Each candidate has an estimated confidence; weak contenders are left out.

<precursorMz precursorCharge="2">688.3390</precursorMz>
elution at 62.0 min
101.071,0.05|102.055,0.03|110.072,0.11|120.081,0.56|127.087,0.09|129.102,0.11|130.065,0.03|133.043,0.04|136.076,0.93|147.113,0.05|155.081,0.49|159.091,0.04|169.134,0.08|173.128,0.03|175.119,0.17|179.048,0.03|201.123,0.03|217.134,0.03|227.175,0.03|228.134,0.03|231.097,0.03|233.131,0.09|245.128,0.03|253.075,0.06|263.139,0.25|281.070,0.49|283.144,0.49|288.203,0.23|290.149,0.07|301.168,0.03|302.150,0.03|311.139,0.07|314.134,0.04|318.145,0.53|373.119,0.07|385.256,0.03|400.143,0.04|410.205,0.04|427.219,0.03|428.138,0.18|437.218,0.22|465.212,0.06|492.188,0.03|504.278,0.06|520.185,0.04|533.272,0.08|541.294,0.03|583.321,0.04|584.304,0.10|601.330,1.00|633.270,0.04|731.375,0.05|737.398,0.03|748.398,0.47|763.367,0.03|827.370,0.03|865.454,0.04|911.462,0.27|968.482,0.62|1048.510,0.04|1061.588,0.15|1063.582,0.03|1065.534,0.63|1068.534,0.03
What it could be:
* YFPGYFPSELR, probability 99%
PTMs: none
Formula: C68H90N14O17
Calculated monoisotopic mass: 1374.6608 Da
Precursor error: +1.9 ppm
Share of listed intensity explained: 75%
Bond coverage: 8 of 10
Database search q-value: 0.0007
Termini: one end was not made by the enzyme
Identified fragments:
* 175.12 = y(1)
* 288.20 = y(2)
* 504.28 = y(4)
* 601.33 = y(5)
* 301.17 = y(5)(2+)
* 748.40 = y(6)
* 911.46 = y(7)
* 968.48 = y(8)
* 1065.53 = y(9)
* 533.27 = y(9)(2+)
* 311.14 = b(2)
* 465.21 = b(4)
* 583.32 = y(5)-H2O
* 584.30 = y(5)-NH3
* 731.38 = y(6)-NH3
* 1048.51 = y(9)-NH3
* 283.14 = a(2)
* 437.22 = a(4)
* 127.09 = PG-CO internal
* 155.08 = PG internal
* 217.13 = FP-CO internal
* 245.13 = FP internal
* 302.15 = FPG internal
* 314.13 = PSE internal
* 318.15 = PGY internal
* 427.22 = PSEL internal
* 102.06 = imm(E)
* 120.08 = imm(F)
* 136.08 = imm(Y)

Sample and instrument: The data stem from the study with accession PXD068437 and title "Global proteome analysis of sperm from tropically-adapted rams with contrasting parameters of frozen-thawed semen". Sample organism: Ovis aries. Label-free shotgun proteomics of sperm from tropically adapted hair rams classified as high or low semen freezability based on the loss of post-thaw motility. Each ram contributed two pooled sperm samples, from odd- and even-numbered collection days, each run in technical duplicate. The aim was to find proteins linked to sperm cryotolerance. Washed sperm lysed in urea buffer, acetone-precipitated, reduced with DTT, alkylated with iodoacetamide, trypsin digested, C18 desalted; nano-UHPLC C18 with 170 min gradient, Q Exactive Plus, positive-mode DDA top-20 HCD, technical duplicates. Recorded for this sample: strain: hair sheep. Proteins were digested with trypsin. Measured on Q Exactive Plus.